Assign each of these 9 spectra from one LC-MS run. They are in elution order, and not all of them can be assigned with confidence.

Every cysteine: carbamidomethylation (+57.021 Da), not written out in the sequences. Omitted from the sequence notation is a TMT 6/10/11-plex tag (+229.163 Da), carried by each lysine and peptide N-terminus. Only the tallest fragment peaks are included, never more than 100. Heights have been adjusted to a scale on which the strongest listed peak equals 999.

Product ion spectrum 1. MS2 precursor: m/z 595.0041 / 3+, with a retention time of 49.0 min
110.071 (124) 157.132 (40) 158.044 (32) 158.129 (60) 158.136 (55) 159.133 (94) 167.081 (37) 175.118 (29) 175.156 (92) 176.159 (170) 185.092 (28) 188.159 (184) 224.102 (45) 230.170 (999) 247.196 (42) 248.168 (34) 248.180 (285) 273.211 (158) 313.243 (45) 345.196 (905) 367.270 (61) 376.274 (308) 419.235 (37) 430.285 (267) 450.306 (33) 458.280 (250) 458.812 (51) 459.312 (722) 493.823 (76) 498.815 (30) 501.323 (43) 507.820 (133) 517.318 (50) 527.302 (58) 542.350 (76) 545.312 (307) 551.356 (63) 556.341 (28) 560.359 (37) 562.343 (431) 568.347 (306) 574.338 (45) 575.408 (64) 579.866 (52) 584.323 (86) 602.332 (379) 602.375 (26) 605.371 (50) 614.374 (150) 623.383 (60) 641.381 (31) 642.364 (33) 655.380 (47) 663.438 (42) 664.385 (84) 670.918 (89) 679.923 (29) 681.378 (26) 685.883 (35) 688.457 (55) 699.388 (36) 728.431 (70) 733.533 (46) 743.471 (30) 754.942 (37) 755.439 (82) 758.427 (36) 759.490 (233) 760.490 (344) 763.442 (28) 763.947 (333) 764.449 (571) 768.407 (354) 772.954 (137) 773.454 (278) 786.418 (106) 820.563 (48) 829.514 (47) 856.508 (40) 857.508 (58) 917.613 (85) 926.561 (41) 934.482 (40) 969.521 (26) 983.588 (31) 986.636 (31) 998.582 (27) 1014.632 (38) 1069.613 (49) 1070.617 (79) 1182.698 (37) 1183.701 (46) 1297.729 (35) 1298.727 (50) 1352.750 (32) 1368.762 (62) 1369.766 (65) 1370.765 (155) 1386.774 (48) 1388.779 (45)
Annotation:
internal-PS-H2O: 167.081
internal-PS: 185.092
tag ion: 230.170
b1: 345.196
y2²⁺: 367.270
y1: 376.274
a2: 430.285
y4-H2O²⁺: 450.306
b2: 458.280
y4²⁺: 459.312
y5-H3PO4²⁺: 493.823
a3: 517.318
b3-H2O: 527.302
y6-H3PO4²⁺: 542.350
b3: 545.312
p-H3PO4³⁺: 562.343
a4: 574.338
b4-H2O: 584.323
b4: 602.332
y8-H3PO4²⁺: 614.374
b9-H3PO4²⁺: 655.380
y9-H3PO4²⁺: 670.918
b5-H2O: 681.378
b5: 699.388
y2: 733.533
b6-H3PO4: 768.407
y3: 820.563
y4: 917.613
y5-H3PO4: 986.636
Top candidate: DISGPS[Phospho]PSKK (0.99)

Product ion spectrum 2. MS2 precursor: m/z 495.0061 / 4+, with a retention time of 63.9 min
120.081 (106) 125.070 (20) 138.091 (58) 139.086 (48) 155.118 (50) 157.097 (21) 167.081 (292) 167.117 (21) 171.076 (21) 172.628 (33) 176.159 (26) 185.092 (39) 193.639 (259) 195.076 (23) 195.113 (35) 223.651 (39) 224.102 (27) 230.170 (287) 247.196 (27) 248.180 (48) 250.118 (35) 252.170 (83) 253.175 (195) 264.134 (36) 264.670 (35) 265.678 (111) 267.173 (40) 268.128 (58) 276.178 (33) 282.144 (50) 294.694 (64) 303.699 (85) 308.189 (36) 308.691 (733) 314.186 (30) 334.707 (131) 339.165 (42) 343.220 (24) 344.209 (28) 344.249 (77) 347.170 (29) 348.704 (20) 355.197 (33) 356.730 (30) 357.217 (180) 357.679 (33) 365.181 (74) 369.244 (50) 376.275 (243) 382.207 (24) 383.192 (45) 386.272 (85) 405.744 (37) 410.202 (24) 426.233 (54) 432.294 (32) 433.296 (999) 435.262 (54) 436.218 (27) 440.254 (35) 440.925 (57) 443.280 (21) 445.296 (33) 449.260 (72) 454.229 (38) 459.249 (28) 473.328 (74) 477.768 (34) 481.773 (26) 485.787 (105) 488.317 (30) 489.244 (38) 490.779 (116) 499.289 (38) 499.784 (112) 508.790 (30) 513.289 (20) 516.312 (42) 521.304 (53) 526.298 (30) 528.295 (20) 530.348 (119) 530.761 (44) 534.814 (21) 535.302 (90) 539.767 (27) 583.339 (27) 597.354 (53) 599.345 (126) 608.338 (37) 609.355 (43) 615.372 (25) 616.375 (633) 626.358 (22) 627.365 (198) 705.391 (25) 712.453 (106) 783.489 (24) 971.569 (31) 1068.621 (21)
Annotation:
immonium F: 120.081
internal-PS-CO: 157.097
internal-PS-H2O: 167.081
internal-PP-CO: 167.117
internal-PS: 185.092
b1²⁺: 193.639
internal-PP: 195.113
tag ion: 230.170
internal-PPS-H2O: 264.134
y3²⁺: 265.678
b2²⁺: 267.173
internal-PPS: 282.144
b3-H3PO4²⁺: 308.691
y5-H3PO4²⁺: 356.730
b4-H3PO4²⁺: 357.217
b3²⁺: 357.679
y1: 376.275
internal-PPST: 383.192
b1: 386.272
b5-H3PO4²⁺: 405.744
y2: 433.296
b6-H3PO4²⁺: 449.260
internal-PPSTA: 454.229
b6-H2O²⁺: 489.244
b7-H3PO4²⁺: 499.784
b2-NH3: 516.312
y3: 530.348
y9-H3PO4²⁺: 534.814
b8-H3PO4²⁺: 535.302
b7-H2O²⁺: 539.767
y10-H3PO4²⁺: 583.339
b3-H3PO4: 616.375
y5-H3PO4: 712.453
y6-H3PO4: 783.489
y8-H3PO4: 971.569
y9-H3PO4: 1068.621
Top candidate: RFT[Phospho]PPSTALS[Phospho]PGK (0.99)

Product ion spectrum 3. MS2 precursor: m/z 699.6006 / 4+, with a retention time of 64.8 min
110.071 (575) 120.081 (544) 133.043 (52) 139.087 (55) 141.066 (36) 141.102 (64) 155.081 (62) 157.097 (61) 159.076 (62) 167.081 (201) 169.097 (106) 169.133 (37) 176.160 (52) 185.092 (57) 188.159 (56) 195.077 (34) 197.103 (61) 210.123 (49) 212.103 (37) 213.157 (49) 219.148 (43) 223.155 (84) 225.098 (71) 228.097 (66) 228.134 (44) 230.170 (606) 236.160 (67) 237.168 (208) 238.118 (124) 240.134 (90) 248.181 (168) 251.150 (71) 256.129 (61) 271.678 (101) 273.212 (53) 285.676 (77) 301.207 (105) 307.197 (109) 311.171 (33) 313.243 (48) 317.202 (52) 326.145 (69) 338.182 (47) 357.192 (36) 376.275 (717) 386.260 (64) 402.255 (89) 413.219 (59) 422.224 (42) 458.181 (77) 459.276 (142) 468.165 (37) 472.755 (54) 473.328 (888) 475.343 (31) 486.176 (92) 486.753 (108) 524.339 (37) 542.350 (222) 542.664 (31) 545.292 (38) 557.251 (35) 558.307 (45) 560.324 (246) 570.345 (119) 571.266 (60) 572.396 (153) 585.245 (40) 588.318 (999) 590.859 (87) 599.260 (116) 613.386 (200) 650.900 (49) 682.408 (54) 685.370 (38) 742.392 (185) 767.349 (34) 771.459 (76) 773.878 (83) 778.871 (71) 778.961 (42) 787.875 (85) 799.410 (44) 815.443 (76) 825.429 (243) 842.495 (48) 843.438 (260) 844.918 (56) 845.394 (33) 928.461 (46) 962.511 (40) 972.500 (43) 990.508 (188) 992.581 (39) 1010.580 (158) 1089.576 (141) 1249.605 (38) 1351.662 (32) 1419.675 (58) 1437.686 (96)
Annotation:
immonium H: 110.071
immonium F: 120.081
immonium C(cam): 133.043
internal-TG-H2O: 141.066
internal-PA-CO: 141.102
internal-PG: 155.081
internal-TG: 159.076
internal-PA: 169.097
internal-SH-CO: 197.103
internal-HL-CO: 223.155
internal-SH: 225.098
tag ion: 230.170
y2²⁺: 237.168
internal-PGT-H2O: 238.118
internal-PAA: 240.134
internal-HL: 251.150
internal-PGT: 256.129
y3-H3PO4²⁺: 271.678
a1: 273.212
b1: 301.207
y4-H3PO4²⁺: 307.197
internal-PAAA: 311.171
internal-TSH: 326.145
internal-SHL: 338.182
y1: 376.275
b2: 402.255
b3: 459.276
y2: 473.328
internal-CTSH: 486.176
y3-H3PO4: 542.350
a4: 560.324
b4: 588.318
y4-H3PO4: 613.386
b5: 685.370
b6: 742.392
y6-H3PO4: 771.459
b13-H2O²⁺: 778.871
b13²⁺: 787.875
a7: 815.443
b7-H2O: 825.429
y7-H3PO4: 842.495
b7: 843.438
y14-NH3²⁺: 845.394
b16²⁺: 928.461
a8: 962.511
b8-H2O: 972.500
b8: 990.508
y9-H3PO4: 1010.580
b9: 1089.576
b10: 1249.605
b12-H2O: 1419.675
b12: 1437.686
Top candidate: ATGEPGTFVCTSHLPAAASAS[Phospho]PK (0.99)

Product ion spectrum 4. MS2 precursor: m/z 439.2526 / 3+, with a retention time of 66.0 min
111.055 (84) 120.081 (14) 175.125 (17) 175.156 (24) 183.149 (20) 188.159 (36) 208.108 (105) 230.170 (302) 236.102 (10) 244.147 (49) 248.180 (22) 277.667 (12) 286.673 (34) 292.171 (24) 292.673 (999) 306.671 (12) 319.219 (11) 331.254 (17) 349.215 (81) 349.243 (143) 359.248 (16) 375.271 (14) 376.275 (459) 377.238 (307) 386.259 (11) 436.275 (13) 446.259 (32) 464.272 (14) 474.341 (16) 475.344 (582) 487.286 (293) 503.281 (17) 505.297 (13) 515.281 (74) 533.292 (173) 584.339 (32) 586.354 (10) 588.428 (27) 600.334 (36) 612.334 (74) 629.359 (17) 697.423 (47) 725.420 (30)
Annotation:
immonium F: 120.081
tag ion: 230.170
a1: 349.243
y1-NH3: 359.248
y1: 376.275
b1: 377.238
a2: 436.275
b2-H2O: 446.259
b2: 464.272
y2: 475.344
b3-H3PO4: 533.292
y3: 588.428
Top candidate: FSS[Phospho]PIVK (0.98)

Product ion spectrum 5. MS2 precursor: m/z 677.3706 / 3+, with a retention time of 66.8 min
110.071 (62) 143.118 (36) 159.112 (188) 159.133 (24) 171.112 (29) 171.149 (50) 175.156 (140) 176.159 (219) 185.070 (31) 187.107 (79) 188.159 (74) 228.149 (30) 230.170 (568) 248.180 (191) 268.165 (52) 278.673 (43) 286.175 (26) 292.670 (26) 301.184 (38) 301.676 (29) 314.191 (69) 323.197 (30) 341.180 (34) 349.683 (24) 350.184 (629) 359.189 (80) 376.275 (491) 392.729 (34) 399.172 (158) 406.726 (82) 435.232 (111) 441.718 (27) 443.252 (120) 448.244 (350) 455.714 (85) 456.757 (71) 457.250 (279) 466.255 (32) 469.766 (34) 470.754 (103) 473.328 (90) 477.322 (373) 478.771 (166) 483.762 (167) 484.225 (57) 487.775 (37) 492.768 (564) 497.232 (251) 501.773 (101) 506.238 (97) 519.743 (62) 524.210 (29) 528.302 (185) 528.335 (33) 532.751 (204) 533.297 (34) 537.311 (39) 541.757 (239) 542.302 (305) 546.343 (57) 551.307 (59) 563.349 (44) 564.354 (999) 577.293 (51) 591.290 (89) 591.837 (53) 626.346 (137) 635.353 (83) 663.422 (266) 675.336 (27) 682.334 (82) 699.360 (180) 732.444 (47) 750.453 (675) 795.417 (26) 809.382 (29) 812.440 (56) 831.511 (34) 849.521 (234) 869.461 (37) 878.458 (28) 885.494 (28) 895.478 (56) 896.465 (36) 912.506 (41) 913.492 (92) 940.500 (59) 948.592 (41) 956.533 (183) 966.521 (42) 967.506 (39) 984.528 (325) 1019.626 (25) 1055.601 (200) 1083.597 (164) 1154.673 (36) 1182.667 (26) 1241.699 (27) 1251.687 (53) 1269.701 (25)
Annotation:
internal-AV-CO: 143.118
internal-VS-CO: 159.112
internal-AV: 171.112
internal-VS: 187.107
b2-H3PO4²⁺: 228.149
tag ion: 230.170
internal-LTA-H2O: 268.165
internal-LTA: 286.175
b3-H3PO4²⁺: 292.670
b4-H3PO4²⁺: 350.184
y1: 376.275
b4²⁺: 399.172
b5-H3PO4²⁺: 406.726
b5²⁺: 455.714
b6-H3PO4²⁺: 457.250
y2: 477.322
b7-H3PO4²⁺: 492.768
b6-H2O²⁺: 497.232
b6²⁺: 506.238
b7-H2O²⁺: 532.751
b7²⁺: 541.757
b8-H3PO4²⁺: 542.302
y3-H2O: 546.343
y3: 564.354
b8²⁺: 591.290
b9-H3PO4²⁺: 591.837
b10-H3PO4²⁺: 635.353
y4: 663.422
b10-H2O²⁺: 675.336
b4-H3PO4: 699.360
y5-H2O: 732.444
y5: 750.453
b5-H3PO4: 812.440
y6-H2O: 831.511
y6: 849.521
b6-H3PO4: 913.492
y7: 948.592
b7-H3PO4: 984.528
y8: 1019.626
b8-H3PO4: 1083.597
b9-H3PO4: 1182.667
b10-H3PO4: 1269.701
Top candidate: S[Phospho]REDLTAVVSVSTK (0.99)

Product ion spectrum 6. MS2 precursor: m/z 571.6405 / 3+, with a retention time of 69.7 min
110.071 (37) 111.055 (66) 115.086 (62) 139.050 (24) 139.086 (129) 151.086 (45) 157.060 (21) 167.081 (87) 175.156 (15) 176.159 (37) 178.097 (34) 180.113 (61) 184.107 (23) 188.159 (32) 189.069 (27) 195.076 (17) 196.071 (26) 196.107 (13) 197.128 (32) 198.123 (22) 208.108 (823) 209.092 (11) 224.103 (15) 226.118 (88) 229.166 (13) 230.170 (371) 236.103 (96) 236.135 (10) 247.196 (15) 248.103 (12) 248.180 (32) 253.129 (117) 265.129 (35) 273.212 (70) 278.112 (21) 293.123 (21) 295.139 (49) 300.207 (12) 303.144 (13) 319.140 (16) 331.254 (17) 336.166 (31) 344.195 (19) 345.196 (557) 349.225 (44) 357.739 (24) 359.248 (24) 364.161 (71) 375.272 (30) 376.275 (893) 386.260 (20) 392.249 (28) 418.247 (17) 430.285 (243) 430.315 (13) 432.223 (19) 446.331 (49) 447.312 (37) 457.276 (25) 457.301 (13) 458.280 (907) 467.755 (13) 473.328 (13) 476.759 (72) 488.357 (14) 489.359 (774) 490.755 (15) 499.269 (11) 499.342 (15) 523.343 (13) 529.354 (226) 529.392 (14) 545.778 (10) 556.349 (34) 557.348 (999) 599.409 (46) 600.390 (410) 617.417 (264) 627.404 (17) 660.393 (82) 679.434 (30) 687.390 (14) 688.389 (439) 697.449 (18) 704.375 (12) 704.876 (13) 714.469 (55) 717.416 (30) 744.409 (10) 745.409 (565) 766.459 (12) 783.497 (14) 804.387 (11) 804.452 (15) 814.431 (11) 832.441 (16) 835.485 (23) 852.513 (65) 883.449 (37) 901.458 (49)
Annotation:
internal-MG: 189.069
internal-PQ-CO: 198.123
internal-PQ: 226.118
tag ion: 230.170
b1: 345.196
y4-NH3²⁺: 349.225
y4²⁺: 357.739
y1-NH3: 359.248
y1: 376.275
y5-H3PO4²⁺: 392.249
a2: 430.285
b2: 458.280
y2: 489.359
a3: 529.354
b3: 557.348
y3-H2O: 599.409
y3-NH3: 600.390
y3: 617.417
a4: 660.393
b4: 688.389
y4-NH3: 697.449
y4: 714.469
a5: 717.416
b5: 745.409
y5-H3PO4: 783.497
a6: 804.452
b6-H2O: 814.431
b6: 832.441
b7-H3PO4: 901.458
Top candidate: DLVMGSS[Phospho]PQLK (0.99)

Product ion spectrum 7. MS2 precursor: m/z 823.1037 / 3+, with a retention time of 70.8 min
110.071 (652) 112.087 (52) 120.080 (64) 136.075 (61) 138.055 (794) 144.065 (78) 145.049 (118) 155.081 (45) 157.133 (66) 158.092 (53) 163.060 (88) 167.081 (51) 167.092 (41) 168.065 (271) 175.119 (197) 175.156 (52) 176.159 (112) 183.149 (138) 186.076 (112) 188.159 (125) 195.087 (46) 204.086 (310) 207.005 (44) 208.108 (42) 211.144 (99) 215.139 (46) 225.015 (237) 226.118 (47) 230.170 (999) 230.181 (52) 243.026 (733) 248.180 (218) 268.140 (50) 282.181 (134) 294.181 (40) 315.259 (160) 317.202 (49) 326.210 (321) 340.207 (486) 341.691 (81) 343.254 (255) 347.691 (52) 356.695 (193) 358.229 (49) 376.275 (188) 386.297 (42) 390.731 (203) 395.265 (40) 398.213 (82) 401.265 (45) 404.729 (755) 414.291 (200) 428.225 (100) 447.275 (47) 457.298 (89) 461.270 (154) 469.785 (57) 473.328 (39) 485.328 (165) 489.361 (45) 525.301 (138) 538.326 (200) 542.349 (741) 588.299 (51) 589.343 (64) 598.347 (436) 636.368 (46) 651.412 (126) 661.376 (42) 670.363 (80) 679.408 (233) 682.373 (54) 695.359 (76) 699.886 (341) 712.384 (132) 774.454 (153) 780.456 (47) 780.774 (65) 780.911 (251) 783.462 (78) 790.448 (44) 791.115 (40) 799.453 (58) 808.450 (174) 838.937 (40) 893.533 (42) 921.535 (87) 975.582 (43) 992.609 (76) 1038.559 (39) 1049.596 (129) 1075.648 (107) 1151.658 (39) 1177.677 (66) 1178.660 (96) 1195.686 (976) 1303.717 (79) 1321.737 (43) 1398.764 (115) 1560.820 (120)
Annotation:
immonium H: 110.071
immonium R-NH3: 112.087
y1-NH3: 158.092
y1: 175.119
tag ion: 230.170
internal-PLA: 282.181
a1: 315.259
b5²⁺: 340.207
b1: 343.254
y6-H3PO4²⁺: 356.695
a2: 386.297
internal-PLAI: 395.265
b6²⁺: 404.729
b2: 414.291
y4-H3PO4: 428.225
b7²⁺: 461.270
b3: 485.328
b8²⁺: 525.301
b4: 542.349
a5: 651.412
b5: 679.408
y6-H3PO4: 712.384
a6: 780.456
p-H3PO4³⁺: 790.448
b6: 808.450
a7: 893.533
b7: 921.535
b8: 1049.596
Top candidate: LAAGHELQPLAIVDQRPSS[Phospho]R (0.50) or LAAGHELQPLAIVDQRPS[Phospho]SR (0.45)
The fragments leave the site open.

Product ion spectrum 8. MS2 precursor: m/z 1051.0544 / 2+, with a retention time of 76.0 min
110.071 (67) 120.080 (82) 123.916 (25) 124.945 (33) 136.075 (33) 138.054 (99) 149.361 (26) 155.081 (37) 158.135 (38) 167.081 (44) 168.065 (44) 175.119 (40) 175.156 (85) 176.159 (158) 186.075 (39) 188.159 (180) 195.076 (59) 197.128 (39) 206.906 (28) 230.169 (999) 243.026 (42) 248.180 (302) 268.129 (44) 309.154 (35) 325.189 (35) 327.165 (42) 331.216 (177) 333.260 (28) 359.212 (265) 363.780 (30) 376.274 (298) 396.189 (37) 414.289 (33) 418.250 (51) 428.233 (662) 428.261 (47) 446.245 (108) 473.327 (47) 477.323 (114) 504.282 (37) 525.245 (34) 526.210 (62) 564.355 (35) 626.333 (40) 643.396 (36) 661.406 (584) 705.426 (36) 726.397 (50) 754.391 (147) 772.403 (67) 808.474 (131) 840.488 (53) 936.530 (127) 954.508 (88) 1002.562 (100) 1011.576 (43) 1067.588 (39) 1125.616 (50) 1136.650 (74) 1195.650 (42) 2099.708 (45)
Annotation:
immonium F: 120.080
tag ion: 230.169
internal-PTQ-H2O: 309.154
internal-PTQ: 327.165
a1: 331.216
b1: 359.212
y1: 376.274
b2-H3PO4: 428.233
y2: 477.323
b2: 526.210
y3: 564.355
b4-H3PO4: 626.333
y4-H2O: 643.396
y4: 661.406
b5-H3PO4: 754.391
y5: 808.474
y7: 936.530
b7-H3PO4: 954.508
b8-H3PO4: 1067.588
y9: 1136.650
b10-H3PO4: 1195.650
Top candidate: ES[Phospho]PTQISIGAFPSTK (0.70) or ESPT[Phospho]QISIGAFPSTK (0.15) or ESPTQIS[Phospho]IGAFPSTK (0.10)
The fragments leave the site open.

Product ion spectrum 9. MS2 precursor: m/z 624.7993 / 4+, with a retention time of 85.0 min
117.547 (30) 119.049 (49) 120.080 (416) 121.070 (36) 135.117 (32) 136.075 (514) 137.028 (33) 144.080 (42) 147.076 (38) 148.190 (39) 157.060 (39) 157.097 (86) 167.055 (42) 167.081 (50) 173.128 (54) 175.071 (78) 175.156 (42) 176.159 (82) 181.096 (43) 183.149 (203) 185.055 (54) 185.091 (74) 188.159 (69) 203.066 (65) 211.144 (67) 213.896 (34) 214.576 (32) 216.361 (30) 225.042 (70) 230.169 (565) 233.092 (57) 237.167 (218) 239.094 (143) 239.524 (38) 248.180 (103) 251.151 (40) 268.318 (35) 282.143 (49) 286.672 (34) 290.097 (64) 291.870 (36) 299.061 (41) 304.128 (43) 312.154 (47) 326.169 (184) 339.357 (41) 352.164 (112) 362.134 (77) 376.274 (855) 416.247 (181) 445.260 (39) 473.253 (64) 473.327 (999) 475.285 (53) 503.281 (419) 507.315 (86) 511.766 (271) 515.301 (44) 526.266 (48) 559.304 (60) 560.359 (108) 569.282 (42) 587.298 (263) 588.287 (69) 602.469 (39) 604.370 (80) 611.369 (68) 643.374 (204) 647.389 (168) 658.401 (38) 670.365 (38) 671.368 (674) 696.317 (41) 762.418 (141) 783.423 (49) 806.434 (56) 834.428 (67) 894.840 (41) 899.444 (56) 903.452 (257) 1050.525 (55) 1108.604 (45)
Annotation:
immonium F: 120.080
immonium Y: 136.075
internal-SS-CO: 147.076
internal-SS-H2O: 157.060
internal-SP-CO: 157.097
internal-SP-H2O: 167.081
internal-SS: 175.071
internal-PL-CO: 183.149
internal-SD-H2O: 185.055
internal-SP: 185.091
internal-SD: 203.066
internal-PL: 211.144
tag ion: 230.169
y2²⁺: 237.167
internal-SSD: 290.097
internal-PLD: 326.169
y1: 376.274
b1: 416.247
y2: 473.327
a2: 475.285
b2: 503.281
y3: 560.359
a4: 643.374
y4: 647.389
b4: 671.368
y5: 762.418
a5: 806.434
b5: 834.428
b6-H3PO4: 903.452
b7-H3PO4: 1050.525
Top candidate: WSPAYS[Phospho]FSSDSPLDSSPK (0.60) or WSPAYSFSSDS[Phospho]PLDSSPK (0.20) or WSPAYSFS[Phospho]SDSPLDSSPK (0.10) or WSPAYSFSS[Phospho]DSPLDSSPK (0.05)
The fragments leave the site open.

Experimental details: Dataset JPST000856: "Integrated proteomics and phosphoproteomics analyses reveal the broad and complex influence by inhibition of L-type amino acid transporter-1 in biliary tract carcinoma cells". The sample comes from Homo sapiens. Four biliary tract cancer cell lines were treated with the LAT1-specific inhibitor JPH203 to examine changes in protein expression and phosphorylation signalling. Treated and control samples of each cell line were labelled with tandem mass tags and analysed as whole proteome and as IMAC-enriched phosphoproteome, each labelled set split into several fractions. Sample conditions: strain: KKU-213; material: biliary tract cancer cells; extract: IMAC phosphopeptide enrichment. The proteins underwent trypsin digestion. The measurements were made on Q Exactive.